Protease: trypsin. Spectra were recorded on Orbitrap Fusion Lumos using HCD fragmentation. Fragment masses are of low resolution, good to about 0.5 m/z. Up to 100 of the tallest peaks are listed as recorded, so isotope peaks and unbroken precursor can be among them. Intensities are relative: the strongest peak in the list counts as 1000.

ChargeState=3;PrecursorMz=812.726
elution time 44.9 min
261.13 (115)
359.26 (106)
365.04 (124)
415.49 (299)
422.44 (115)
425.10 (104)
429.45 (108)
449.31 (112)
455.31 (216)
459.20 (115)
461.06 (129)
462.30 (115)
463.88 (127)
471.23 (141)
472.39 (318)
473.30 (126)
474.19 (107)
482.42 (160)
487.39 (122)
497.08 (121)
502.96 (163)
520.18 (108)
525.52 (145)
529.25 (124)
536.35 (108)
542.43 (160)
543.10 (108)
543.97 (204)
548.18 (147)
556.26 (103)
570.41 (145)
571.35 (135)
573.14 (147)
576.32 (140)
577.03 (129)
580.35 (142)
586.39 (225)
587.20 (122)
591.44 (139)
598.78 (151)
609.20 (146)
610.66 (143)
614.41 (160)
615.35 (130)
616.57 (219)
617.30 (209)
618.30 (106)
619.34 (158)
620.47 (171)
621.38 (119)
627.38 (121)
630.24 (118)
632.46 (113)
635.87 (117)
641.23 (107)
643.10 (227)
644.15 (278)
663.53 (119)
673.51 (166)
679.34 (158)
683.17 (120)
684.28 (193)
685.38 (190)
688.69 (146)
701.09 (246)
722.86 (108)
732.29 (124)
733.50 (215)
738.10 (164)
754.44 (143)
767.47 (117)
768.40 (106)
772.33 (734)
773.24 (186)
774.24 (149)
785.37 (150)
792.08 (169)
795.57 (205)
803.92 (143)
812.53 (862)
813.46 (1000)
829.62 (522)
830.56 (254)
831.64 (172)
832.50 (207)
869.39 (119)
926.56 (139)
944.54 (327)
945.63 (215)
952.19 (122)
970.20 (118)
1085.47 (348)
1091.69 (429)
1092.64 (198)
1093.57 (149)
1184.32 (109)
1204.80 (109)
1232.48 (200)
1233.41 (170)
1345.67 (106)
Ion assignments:
- y3, 359.26
- y4, 472.39
- y5, 619.34
- y7, 829.62
- y7^2, 415.49
- y8, 944.54
- y9, 1091.69
- y10, 1204.80
- b7, 772.33
- b8, 869.39
- b10, 1085.47
- b11, 1232.48
- b12^2, 673.51
- y4-NH3 or b4, 455.31
- y4 isotope, 473.30
- b7 isotope, 773.24
- y7 isotope, 830.56
- y8 isotope, 945.63
- y9 isotope, 1092.64
- b11 isotope, 1233.41
Peptide call: GMEHGMEPTDM[Oxidation]LFDPLFLVIK (99%)
PTMs: oxidation on M11
Calculated mass: 2435.1575 Da
Intensity explained: 28%
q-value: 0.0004
Order taken from the database: G1-E7, T9-D10, P15-L16, V19-K21